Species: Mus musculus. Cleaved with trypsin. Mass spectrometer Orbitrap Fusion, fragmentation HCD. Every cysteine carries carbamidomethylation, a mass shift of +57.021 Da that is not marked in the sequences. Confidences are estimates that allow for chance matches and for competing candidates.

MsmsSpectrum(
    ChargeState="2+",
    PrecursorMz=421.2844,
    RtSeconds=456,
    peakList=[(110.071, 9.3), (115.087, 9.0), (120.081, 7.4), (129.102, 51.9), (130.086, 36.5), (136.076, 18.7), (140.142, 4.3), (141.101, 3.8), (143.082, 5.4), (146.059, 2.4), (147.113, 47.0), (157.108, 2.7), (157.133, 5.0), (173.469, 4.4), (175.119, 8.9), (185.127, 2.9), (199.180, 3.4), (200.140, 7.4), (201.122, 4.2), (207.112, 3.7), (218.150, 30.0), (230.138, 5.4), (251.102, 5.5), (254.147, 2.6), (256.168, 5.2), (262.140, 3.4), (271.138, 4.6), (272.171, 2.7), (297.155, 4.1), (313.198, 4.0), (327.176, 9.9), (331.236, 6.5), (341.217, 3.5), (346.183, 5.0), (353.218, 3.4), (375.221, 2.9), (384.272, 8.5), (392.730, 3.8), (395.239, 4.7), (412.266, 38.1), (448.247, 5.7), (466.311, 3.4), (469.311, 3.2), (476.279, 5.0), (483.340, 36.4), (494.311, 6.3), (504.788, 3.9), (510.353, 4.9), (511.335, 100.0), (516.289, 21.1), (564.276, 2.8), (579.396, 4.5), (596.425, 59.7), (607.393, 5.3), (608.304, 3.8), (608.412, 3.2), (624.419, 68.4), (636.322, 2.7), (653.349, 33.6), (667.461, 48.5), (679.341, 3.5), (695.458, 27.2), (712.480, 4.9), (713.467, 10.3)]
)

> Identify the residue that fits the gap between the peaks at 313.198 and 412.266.
The residue matching the gap of 99.068 is valine (V), residue mass 99.068.

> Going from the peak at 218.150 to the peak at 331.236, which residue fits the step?
Observed difference: 113.086. Matching residue: leucine or isoleucine (L/I). Residue mass: 113.084.

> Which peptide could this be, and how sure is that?
RGVVVLAK - 0.98

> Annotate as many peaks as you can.
mz,ion
129.102,y1-H2O
130.086,y1-NH3
147.113,y1
157.133,int. LA-CO
185.127,int. LA
200.140,y2-H2O
201.122,y2-NH3
218.150,y2
256.168,b5²⁺
313.198,b3
331.236,y3
384.272,a4
395.239,b4-NH3
412.266,b4
483.340,a5
494.311,b5-NH3
511.335,b5
596.425,a6
607.393,b6-NH3
624.419,b6
667.461,a7
695.458,b7

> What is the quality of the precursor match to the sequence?
The deviation from the calculated m/z of 421.2845 is -0.3 ppm.